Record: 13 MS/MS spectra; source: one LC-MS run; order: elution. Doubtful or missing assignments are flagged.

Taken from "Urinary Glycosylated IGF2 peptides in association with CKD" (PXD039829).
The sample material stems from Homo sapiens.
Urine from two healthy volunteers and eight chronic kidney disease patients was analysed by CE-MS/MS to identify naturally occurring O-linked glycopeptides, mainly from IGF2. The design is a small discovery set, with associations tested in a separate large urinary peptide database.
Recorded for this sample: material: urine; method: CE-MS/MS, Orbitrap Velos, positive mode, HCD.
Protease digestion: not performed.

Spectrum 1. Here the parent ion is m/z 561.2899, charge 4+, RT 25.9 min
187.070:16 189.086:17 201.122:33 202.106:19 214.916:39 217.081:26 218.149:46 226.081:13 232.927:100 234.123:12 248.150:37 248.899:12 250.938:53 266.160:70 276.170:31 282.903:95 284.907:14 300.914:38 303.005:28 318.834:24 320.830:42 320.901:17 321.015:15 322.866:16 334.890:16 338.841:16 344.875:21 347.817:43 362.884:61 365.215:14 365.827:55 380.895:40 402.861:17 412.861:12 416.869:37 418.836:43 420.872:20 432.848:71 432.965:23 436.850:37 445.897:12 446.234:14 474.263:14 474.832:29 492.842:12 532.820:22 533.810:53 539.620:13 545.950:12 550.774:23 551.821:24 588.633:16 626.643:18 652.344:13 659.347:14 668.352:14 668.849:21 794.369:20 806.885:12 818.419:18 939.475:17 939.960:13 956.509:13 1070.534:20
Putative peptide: HKSEVAHRFKDLGEENFKA
Conf.: probable
Alternatives: n/a
Identified fragments: 201.12 = y2-17, 218.15 = y2, 248.15 = b2-18, 266.16 = b2, 365.22 = y3, 445.90 = b11^3, 446.23 = b11^3 isotope, 588.63 = b15^3, 626.64 = b16^3, 652.34 = b6, 659.35 = b11-18^2, 668.35 = b11^2, 668.85 = b11^2 isotope, 794.37 = y7, 939.48 = b16^2

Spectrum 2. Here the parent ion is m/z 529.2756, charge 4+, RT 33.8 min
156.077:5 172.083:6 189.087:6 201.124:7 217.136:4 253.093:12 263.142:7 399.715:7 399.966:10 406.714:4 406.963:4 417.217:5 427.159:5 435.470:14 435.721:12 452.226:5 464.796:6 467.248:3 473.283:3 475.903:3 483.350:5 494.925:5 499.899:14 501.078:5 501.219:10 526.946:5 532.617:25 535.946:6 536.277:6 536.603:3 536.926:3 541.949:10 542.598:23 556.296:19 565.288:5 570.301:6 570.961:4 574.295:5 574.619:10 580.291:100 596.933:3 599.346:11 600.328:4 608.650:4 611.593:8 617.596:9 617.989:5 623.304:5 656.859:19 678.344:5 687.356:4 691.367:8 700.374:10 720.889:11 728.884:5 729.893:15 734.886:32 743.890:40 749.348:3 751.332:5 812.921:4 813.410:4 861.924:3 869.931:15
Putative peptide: LKNRFLRPGDDSSHDLML
Conf.: probable
Alternatives: n/a
Identified fragments: 253.09 = internal-HD, 263.14 = y2, 427.16 = internal-DSSH, 464.80 = b7^2, 467.25 = b12^3, 541.95 = b14^3, 580.29 = b15^3, 599.35 = b10^2, 617.99 = b16^3, 656.86 = b11^2, 691.37 = b12-18^2, 700.37 = b12^2, 734.89 = b13-18^2, 743.89 = b13^2, 869.93 = b15^2

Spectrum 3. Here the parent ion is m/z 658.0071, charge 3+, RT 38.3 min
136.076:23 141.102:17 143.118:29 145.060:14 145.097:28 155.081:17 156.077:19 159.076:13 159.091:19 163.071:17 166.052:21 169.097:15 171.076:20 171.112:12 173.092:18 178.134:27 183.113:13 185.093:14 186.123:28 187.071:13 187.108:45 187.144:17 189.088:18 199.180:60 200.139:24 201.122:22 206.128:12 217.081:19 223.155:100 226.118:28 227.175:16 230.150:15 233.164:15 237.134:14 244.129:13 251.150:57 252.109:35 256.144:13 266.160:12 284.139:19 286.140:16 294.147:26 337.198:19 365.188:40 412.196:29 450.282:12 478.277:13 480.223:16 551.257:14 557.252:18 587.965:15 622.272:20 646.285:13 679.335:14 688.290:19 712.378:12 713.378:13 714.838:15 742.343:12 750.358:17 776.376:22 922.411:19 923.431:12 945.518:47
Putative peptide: ILGGHLDAKGSFPWQAKM[Oxidation]
Conf.: probable
Alternatives: n/a
Identified fragments: 159.09 = immonium W, 166.05 = y1, 199.18 = a2, 227.18 = b2, 230.15 = y2-64, 252.11 = internal-GGH, 294.15 = y2, 365.19 = y3, 412.20 = internal-PWQ, 450.28 = a5, 478.28 = b5, 679.34 = y5, 712.38 = y6-64, 776.38 = y6, 923.43 = y7, 945.52 = b10-17

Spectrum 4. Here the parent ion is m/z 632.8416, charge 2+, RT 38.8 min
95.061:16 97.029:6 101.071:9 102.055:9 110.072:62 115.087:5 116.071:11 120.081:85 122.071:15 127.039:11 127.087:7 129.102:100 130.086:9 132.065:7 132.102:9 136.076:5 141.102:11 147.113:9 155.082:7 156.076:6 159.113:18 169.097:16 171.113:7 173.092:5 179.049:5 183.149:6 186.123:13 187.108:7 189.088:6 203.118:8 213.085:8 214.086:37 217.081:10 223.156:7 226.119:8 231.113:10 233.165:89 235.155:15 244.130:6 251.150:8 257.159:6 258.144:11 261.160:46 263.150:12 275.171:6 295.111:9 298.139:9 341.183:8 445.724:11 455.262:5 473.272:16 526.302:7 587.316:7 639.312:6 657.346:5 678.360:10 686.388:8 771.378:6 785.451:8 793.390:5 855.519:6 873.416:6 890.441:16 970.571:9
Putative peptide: FM[Oxidation]GKVVNPTQK
Conf.: secure
Alternatives: n/a
Identified fragments: 101.07 = immonium Q, 120.08 = immonium F, 129.10 = y1-18, 130.09 = y1-17, 147.11 = y1, 231.11 = b2-64, 257.16 = y2-18, 258.14 = y2-17, 275.17 = y2, 295.11 = b2, 455.26 = y4-18, 473.27 = y4, 587.32 = y5, 678.36 = b6, 686.39 = y6, 785.45 = y7, 970.57 = y9

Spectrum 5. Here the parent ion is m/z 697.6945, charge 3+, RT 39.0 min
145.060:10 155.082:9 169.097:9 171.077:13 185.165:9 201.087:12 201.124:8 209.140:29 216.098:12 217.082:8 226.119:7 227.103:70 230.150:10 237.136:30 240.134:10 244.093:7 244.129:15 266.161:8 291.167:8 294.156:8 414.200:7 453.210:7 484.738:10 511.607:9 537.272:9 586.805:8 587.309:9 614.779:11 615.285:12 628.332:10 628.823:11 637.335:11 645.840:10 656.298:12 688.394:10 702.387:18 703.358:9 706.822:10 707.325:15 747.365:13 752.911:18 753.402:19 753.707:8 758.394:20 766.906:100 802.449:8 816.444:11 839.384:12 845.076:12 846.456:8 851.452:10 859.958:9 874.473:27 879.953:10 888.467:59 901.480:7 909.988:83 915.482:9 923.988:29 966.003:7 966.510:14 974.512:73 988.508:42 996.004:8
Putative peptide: VGHQRNNRQVTLEVSGAEP
Conf.: secure
Alternatives: n/a
Identified fragments: 216.10 = internal-SGA, 226.12 = internal-VSG-18, 227.10 = y2-18, 244.13 = internal-VSG, 266.16 = a3, 294.16 = b3, 537.27 = b9-17^2, 586.81 = b10-17^2, 587.31 = b10-17^2 isotope, 637.34 = b11-17^2, 645.84 = b11^2, 702.39 = b12^2, 758.39 = b13-17^2, 766.91 = b13^2, 816.44 = b14^2, 851.45 = b15-17^2, 859.96 = b15^2, 879.95 = b16-17^2, 888.47 = b16^2, 915.48 = b17-17^2, 923.99 = b17^2, 988.51 = b18^2

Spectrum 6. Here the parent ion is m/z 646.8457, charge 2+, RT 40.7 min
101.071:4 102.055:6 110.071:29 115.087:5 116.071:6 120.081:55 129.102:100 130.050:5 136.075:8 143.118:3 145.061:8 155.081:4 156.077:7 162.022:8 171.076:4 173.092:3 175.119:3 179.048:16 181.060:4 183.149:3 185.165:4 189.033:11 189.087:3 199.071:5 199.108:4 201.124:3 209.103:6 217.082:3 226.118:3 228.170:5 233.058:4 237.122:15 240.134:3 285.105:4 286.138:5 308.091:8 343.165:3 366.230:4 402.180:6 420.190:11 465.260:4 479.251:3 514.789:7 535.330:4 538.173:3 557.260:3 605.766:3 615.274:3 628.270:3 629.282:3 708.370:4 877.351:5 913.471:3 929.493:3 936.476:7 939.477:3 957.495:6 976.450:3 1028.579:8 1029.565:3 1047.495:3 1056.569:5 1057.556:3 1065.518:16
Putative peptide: none found

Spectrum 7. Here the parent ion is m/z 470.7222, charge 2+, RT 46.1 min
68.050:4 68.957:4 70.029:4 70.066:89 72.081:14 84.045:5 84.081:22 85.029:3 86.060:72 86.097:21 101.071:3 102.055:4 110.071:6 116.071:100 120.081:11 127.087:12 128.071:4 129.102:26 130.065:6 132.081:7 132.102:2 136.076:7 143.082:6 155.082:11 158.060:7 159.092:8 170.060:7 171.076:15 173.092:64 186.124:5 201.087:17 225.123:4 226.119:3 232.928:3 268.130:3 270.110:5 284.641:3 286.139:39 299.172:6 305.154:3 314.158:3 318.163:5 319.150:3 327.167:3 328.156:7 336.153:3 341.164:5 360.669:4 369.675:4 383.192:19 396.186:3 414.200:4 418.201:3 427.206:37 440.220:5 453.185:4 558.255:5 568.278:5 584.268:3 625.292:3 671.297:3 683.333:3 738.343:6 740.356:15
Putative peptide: SPTPGSPGSPG
Conf.: probable
Alternatives: n/a
Identified fragments: 70.07 = immonium P, 155.08 = y2-18, 173.09 = y2, 268.13 = b3-18, 286.14 = b3, 383.19 = b4, 396.19 = y5-18, 414.20 = y5, 440.22 = b5, 558.26 = y7, 738.34 = y9-18

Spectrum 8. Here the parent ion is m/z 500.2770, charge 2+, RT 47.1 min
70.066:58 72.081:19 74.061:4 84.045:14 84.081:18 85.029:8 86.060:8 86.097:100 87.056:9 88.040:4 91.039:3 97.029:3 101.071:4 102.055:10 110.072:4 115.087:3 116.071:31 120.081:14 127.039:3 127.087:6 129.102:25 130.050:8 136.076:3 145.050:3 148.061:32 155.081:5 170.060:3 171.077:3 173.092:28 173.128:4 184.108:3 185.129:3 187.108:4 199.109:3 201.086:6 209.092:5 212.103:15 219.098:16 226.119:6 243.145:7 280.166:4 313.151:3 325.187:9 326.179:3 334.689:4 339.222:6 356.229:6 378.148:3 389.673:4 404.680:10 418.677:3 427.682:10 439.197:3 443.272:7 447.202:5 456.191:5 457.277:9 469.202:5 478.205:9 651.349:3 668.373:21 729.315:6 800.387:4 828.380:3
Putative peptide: NKITPNLAE
Conf.: probable
Alternatives: n/a
Identified fragments: 70.07 = immonium P, 74.06 = immonium T, 84.05 = immonium E-18, 84.08 = immonium K-17, 86.10 = immonium L/I, 87.06 = a1, 102.06 = immonium E, 130.05 = y1-18, 148.06 = y1, 184.11 = internal-PN-28, 185.13 = internal-LA, 199.11 = internal-TP, 201.09 = y2-18, 212.10 = internal-PN, 219.10 = y2, 226.12 = b2-17, 243.15 = b2, 313.15 = internal-TPN, 325.19 = internal-PNL, 326.18 = b6-17^2, 334.69 = b6^2, 356.23 = b3, 457.28 = b4, 651.35 = b6-17, 668.37 = b6

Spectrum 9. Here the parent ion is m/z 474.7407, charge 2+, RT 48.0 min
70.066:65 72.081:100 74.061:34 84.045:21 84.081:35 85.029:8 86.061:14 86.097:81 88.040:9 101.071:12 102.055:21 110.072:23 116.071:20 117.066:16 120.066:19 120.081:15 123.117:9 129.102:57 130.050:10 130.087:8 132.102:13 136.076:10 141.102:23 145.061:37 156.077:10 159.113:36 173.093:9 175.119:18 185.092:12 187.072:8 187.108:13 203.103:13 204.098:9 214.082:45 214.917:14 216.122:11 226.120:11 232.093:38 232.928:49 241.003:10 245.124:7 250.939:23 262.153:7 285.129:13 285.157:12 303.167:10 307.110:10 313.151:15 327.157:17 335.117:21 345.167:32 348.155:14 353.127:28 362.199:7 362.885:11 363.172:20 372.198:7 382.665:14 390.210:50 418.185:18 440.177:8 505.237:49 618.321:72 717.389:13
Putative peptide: SGSVIDQSR
Conf.: secure
Alternatives: n/a
Identified fragments: 72.08 = immonium V, 84.05 = immonium Q-17, 86.10 = immonium L/I, 88.04 = immonium D, 101.07 = immonium Q, 117.07 = a2, 145.06 = b2, 175.12 = y1, 204.10 = a3, 214.08 = b3-18, 232.09 = b3, 245.12 = y2-17, 262.15 = y2, 313.15 = b4-18, 372.20 = y3-18, 390.21 = y3, 505.24 = y4, 618.32 = y5, 717.39 = y6

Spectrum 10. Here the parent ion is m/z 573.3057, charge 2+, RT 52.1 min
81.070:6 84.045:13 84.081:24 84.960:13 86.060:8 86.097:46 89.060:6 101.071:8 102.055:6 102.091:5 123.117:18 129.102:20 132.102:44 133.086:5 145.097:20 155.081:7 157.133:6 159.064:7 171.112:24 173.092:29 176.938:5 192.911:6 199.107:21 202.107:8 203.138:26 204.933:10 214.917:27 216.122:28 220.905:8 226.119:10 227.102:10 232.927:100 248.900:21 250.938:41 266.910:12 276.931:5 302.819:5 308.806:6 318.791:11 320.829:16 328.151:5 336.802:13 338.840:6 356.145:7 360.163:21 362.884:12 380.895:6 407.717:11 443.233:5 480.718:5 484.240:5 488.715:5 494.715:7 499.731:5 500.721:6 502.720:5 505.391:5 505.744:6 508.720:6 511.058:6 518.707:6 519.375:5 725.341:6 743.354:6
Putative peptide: TPEEKSAVTAL
Conf.: favoured
Alternatives: n/a
Identified fragments: 84.05 = immonium E-18, 84.08 = immonium K-17, 86.10 = immonium L/I, 102.06 = immonium E, 132.10 = y1, 171.11 = a2, 199.11 = b2, 203.14 = y2, 328.15 = b3, 356.15 = internal-PEE, 484.24 = internal-PEEK, 725.34 = b7-18, 743.35 = b7

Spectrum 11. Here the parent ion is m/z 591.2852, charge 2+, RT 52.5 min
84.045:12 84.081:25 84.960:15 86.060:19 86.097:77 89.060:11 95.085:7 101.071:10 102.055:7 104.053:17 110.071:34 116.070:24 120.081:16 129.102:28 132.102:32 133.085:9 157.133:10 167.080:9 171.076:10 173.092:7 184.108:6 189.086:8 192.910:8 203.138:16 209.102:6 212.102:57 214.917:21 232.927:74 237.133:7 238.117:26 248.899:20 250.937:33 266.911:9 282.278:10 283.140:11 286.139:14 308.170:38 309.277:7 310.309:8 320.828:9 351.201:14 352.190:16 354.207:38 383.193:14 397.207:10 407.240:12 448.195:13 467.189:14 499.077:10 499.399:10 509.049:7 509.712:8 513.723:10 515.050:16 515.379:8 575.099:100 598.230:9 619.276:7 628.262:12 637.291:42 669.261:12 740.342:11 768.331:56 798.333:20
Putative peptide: VAHVDDMPNAL
Conf.: secure
Alternatives: n/a
Identified fragments: 86.10 = immonium L/I, 104.05 = immonium M, 110.07 = immonium H, 132.10 = y1, 203.14 = y2, 283.14 = internal-PNA, 308.17 = b3, 397.21 = y4-17, 407.24 = b4, 467.19 = internal-HVDD, 619.28 = b6-18, 637.29 = b6, 740.34 = a7, 768.33 = b7

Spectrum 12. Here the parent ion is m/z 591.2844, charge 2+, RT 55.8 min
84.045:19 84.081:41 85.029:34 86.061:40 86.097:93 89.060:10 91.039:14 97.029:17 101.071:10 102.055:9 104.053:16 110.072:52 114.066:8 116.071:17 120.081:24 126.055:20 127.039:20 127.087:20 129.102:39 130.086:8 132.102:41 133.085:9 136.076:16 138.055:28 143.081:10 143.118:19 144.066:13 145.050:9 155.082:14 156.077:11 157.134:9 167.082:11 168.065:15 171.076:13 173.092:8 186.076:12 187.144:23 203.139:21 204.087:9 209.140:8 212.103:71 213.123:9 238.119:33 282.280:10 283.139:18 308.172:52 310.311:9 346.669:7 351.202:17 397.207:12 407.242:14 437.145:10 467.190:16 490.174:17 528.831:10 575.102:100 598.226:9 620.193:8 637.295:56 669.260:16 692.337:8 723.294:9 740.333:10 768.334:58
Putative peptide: VAHVDDMPNAL
Conf.: probable
Alternatives: n/a
Identified fragments: 86.10 = immonium L/I, 104.05 = immonium M, 110.07 = immonium H, 132.10 = y1, 143.12 = a2, 203.14 = y2, 283.14 = internal-PNA, 308.17 = b3, 397.21 = y4-17, 407.24 = b4, 467.19 = internal-HVDD, 637.30 = b6, 768.33 = b7

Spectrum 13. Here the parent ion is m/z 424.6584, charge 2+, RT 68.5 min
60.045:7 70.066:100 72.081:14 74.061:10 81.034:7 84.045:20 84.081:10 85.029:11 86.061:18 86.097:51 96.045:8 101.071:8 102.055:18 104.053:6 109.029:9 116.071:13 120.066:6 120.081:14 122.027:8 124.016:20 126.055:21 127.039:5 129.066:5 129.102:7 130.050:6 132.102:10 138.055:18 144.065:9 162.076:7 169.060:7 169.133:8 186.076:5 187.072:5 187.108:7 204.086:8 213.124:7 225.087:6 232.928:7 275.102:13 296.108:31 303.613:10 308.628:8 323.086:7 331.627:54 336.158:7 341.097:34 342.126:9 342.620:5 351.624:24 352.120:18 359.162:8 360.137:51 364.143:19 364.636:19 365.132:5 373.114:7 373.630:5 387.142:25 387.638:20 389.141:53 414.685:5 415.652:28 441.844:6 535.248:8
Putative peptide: no peptide assigned